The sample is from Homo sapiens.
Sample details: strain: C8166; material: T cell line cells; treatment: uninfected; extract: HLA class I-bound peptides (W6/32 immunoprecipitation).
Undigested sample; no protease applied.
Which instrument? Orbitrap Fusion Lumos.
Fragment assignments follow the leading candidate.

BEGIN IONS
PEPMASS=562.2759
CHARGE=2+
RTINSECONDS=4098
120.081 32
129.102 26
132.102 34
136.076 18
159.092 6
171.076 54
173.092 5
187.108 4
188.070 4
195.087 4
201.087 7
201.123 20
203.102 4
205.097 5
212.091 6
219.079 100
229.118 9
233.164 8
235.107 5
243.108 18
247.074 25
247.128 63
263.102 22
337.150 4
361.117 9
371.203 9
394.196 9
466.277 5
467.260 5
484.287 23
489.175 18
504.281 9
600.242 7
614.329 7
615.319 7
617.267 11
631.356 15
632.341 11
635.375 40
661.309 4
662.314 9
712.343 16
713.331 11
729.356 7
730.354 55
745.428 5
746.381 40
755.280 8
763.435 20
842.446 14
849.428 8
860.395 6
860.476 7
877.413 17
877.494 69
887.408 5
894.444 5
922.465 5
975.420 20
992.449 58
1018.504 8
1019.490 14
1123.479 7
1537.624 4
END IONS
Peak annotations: y1 +L at 132.102, y2 +D at 247.128, y3 +F at 394.196, y5 +KL at 635.375, y6 +Q at 763.435, b2 +DM at 247.074, b3 +N at 361.117, b4 +Q at 489.175, b5 +K at 617.267, b6 +L at 730.354, b8 +FD at 992.449, y2-H2O at 229.118, y6-H2O at 745.428, b5-NH3 at 600.242, b6-H2O at 712.343, b6-NH3 at 713.331, b7-NH3 at 860.395, b8-NH3 at 975.420, a2 at 219.079, int. FD-CO at 235.107, int. NQ at 243.108, int. FD at 263.102, int. NQK at 371.203, int. NQKL at 484.287, int. KLFD at 504.281, imm. F at 120.081
Interpretation: DMNQKLFDL
Estimated confidence: 0.99
Mods: none
Elemental formula: C49H78N12O16S
Monoisotopic mass: 1122.5379 Da
Intensity explained: 58%
Bonds covered: 7 of 8
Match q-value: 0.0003
Protein's organism: Homo sapiens
Order taken from the database: D1-M2